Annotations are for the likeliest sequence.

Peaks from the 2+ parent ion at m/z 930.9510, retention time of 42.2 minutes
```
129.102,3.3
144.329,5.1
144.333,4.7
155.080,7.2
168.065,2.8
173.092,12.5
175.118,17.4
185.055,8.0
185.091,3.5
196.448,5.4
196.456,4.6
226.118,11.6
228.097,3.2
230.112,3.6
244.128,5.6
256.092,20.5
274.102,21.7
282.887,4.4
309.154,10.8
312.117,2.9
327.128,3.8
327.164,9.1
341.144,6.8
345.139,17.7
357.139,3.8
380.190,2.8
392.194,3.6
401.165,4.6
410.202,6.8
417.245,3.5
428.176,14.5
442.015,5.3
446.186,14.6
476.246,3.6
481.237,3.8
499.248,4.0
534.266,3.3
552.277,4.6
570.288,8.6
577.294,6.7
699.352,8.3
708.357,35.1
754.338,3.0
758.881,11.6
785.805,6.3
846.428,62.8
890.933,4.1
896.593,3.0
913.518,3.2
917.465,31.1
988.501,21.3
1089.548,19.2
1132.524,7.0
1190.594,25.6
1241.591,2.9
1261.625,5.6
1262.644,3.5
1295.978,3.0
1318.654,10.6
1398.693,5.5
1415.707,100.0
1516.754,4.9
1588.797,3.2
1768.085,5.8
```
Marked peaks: {"PG internal": 155.08, "AT internal": 173.09, "y1": 175.12, "b2-H2O": 185.06, "PGA internal": 226.12, "SAA internal": 230.11, "AAT internal": 244.13, "b3-H2O": 256.09, "b3": 274.10, "b4-H2O": 327.13, "ATPG internal": 327.16, "b4": 345.14, "b5-H2O": 428.18, "b5": 446.19, "y4": 476.25, "PGATTA internal": 499.25, "y5": 577.29, "y15-H2O++": 699.35, "y15++": 708.36, "b9-H2O": 754.34, "y16++": 758.88, "y8": 846.43, "y9": 917.47, "y10": 988.50, "y11": 1089.55, "y12": 1190.59, "y13": 1261.63, "y14": 1318.65, "y15": 1415.71, "y16": 1516.75}
Match: DSAATPGATTAAPTATVSDR (near certain, 99%)
Mass error: +0.7 ppm
Intensity explained: 77%
Backbone bonds with an ion: 13 of 19
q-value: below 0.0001
From protein: Ataxin-2-like protein (LOC115571262, A0A671YLL6)
Organism: Sparus aurata
Neutral mass: 1859.887 Da

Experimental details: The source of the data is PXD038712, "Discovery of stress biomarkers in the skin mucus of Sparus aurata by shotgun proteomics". The origin of the sample is Sparus aurata. Recorded for this sample: material: skin mucus; treatment: hypoxia. Protease for the digest: trypsin. Spectrometer: Q Exactive.